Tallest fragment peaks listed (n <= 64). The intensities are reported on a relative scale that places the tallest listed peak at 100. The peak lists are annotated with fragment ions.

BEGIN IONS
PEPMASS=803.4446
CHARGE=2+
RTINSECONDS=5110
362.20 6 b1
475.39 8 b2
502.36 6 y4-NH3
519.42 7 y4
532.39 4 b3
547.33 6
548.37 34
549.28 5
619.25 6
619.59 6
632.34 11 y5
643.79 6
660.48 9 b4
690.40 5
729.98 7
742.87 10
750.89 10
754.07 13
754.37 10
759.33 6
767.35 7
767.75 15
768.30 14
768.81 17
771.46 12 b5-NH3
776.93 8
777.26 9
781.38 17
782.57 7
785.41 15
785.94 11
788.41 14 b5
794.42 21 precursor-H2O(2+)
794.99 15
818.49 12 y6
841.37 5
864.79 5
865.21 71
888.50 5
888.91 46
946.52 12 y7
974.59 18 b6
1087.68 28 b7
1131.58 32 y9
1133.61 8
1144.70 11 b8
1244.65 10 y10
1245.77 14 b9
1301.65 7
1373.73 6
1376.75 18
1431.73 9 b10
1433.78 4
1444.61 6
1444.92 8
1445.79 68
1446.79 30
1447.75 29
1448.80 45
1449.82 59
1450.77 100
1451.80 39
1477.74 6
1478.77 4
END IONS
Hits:
1. [+304.2071]-GLGQQWLGTWR (confidence 0.99)
Modifications: a TMTpro tag on the N-terminus
Molecular formula: C68[13C]7H113N19[15N]2O18
Calculated mass: 1604.8748 Da
Precursor mass error: -0.1 ppm
Matched intensity: 23%
Bond coverage: 10 of 10
Protein match: Peptidase S8/S53 domain-containing protein (KY5_3092, A0A291Q8I4)
Location: 768-778
Residues whose order the peaks leave open: none

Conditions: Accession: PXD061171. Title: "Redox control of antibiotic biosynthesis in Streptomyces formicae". The biological material was derived from Streptomyces formicae. Recorded for this sample: material: whole-cell biomass; medium: SFM agar; time: 5 days growth. The sample was digested using trypsin. Fragmentation by CID; spectra measured on Orbitrap Eclipse. Fragment tolerance: 0.5 m/z.